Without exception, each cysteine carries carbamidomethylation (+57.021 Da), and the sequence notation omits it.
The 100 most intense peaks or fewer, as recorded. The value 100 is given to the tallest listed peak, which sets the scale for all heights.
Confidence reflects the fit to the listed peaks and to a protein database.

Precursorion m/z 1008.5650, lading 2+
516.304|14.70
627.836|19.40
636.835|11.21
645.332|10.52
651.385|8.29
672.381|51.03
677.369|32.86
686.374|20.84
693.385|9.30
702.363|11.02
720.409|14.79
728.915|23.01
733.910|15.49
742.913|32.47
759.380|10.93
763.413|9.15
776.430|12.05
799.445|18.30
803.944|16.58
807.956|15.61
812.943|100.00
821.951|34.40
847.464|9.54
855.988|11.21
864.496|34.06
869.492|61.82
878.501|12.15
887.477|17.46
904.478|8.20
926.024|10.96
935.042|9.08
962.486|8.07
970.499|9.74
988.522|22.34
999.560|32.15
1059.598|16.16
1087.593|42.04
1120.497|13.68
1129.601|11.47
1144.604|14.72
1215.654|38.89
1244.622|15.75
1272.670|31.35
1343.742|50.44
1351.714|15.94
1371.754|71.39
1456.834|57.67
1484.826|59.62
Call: (fo)-FAIREGGKTVGAGVIGTILE (confidence 0.85)
Modifications: formylation on the N-terminus | Calculated monoisotopic mass: 2015.1051 Da | Explained intensity: 73% | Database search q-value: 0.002 | Precursor neutral mass: 2015.115 Da | Stretches of unproven order: F1-E5, G16-T17
Labelled peaks: 627.836 is b13-H2O^2, 636.835 is b13^2, 645.332 is b5, 677.369 is b14-H2O^2, 686.374 is b14^2, 702.363 is b6, 733.910 is b15-H2O^2, 742.913 is b15^2, 759.380 is b7, 812.943 is b17-H2O^2, 821.951 is b17^2, 869.492 is b18-H2O^2, 878.501 is b18^2, 887.477 is b8, 926.024 is b19-H2O^2, 935.042 is b19^2, 970.499 is b9-H2O, 988.522 is b9, 999.560 is prec-H2O^2, 1059.598 is a10, 1087.593 is b10, 1144.604 is b11, 1215.654 is b12, 1272.670 is b13, 1343.742 is a14, 1371.754 is b14, 1456.834 is a15, 1484.826 is b15

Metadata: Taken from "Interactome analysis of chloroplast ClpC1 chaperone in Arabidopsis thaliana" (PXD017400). Source species: Arabidopsis thaliana. Experimental condition: material: rosette leaf, StrepTactin affinity eluate. Protease for the digest: trypsin. Instrument of acquisition: Q Exactive.